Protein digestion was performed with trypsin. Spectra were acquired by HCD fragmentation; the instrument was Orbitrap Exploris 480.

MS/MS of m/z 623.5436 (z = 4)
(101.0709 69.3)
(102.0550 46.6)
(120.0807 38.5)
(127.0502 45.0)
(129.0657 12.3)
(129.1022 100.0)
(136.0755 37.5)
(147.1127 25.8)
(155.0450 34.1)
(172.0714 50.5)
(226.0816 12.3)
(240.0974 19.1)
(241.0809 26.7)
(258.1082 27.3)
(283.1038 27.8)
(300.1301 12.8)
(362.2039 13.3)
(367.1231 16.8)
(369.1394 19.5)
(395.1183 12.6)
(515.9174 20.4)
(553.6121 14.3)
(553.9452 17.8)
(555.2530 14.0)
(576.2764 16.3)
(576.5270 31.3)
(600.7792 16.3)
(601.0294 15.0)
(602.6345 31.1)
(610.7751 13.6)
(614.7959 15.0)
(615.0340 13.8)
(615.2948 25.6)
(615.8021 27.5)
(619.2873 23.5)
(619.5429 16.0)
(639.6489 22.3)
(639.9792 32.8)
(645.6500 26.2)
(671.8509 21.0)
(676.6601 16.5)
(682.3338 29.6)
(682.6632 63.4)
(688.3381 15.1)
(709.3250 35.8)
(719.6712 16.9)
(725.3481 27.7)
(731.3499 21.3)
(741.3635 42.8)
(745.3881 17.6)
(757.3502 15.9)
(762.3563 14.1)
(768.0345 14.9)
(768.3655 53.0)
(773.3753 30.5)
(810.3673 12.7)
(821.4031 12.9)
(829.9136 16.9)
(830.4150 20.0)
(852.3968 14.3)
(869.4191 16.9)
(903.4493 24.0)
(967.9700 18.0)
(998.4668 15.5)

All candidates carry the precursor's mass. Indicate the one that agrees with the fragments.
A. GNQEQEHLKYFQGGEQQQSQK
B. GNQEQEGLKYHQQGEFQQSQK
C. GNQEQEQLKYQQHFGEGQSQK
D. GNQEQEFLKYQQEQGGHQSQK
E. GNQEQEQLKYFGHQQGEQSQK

D, i.e. GNQEQEFLKYQQEQGGHQSQK. Matched fragment ions of the b and y series: 10 for A, 10 for B, 10 for C, 18 for D and 10 for E.

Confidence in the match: 0.99
Assigned peaks: y1-H2O 129.1022, immonium Q 101.0709, b2 172.0714, immonium E 102.0550, y7 741.3635, immonium F 120.0807, immonium Y 136.0755, y12++ 709.3250, b2-NH3 155.0450, y15+++ 602.6345, y13++ 773.3753, b3-NH3 283.1038, y16+++ 645.6500, y1 147.1127, y15++ 903.4493, y18+++ 731.3499, y13+++ 515.9174, y14++ 13C 830.4150, y16++ 967.9700, y14+++ 13C 553.9452, y14++ 829.9136, y8 869.4191, y9 998.4668, y17+++ 688.3381, y8-NH3 852.3968, y14+++ 553.6121, y10-NH3++ 555.2530, y3 362.2039, y14-NH3++ 821.4031, b3 300.1301